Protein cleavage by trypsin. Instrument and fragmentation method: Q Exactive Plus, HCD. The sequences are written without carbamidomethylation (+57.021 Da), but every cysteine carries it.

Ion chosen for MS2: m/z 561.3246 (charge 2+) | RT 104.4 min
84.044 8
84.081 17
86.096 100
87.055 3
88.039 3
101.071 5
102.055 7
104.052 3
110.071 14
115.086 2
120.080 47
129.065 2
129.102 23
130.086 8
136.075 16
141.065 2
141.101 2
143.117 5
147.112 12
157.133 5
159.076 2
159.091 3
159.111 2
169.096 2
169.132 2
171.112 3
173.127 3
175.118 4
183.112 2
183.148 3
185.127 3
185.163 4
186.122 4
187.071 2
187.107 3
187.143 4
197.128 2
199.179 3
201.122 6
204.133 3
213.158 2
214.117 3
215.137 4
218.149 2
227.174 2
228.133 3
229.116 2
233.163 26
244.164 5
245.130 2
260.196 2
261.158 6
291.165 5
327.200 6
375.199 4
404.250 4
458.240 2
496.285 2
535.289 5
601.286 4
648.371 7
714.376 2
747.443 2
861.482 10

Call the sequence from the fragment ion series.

The precursor at m/z 561.3246 with charge 2+ has a neutral mass of 1120.635 Da.

Start at 19.018 (water plus a proton) and follow the y series from the C-terminus:
y1 147.112: +128.094 = K
y2 204.133: +57.021 = G
y3 291.165: +87.032 = S
y4 404.250: +113.085 = L/I
y5 535.289: +131.039 = M
y6 648.371: +113.082 = L/I
y7 747.443: +99.072 = V
y8 861.482: +114.039 = N
Last y ion to whole peptide (MH+): 260.16 = a gap that may be F + L/I (this step gives no order)

b ladder, read from the N-terminal end, beginning with a proton (1.007):
b2 261.158: +260.151 = a gap that may be F + L/I (this step gives no order)
b3 375.199: +114.041 = N

Partial sequence: [gap 260.151]NVLMLSGK. Each L may be isoleucine.

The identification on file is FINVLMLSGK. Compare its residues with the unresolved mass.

The gap of 260.151 is FI, calculated 260.152.
The peptide's calculated mass is 1120.631 Da.

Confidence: very strong, 99%
Annotated peaks:
- K-NH3 immonium, 84.081
- L/I immonium, 86.096
- N immonium, 87.055
- M immonium, 104.052
- F immonium, 120.080
- y(1)-H2O, 129.102
- y(1)-NH3, 130.086
- y(1), 147.112
- int LS-CO, 173.127
- int LS-H2O, 183.112
- int VL-CO, 185.163
- y(2)-H2O, 186.122
- y(2)-NH3, 187.107
- int LS, 201.122
- y(2), 204.133
- int VL, 213.158
- int NV, 214.117
- int IN, 228.133
- a(2), 233.163
- int LM, 245.130
- b(2), 261.158
- y(3), 291.165
- int INV, 327.200
- b(3), 375.199
- y(4), 404.250
- int NVLM, 458.240
- y(5), 535.289
- y(6), 648.371
- y(7), 747.443
- y(8), 861.482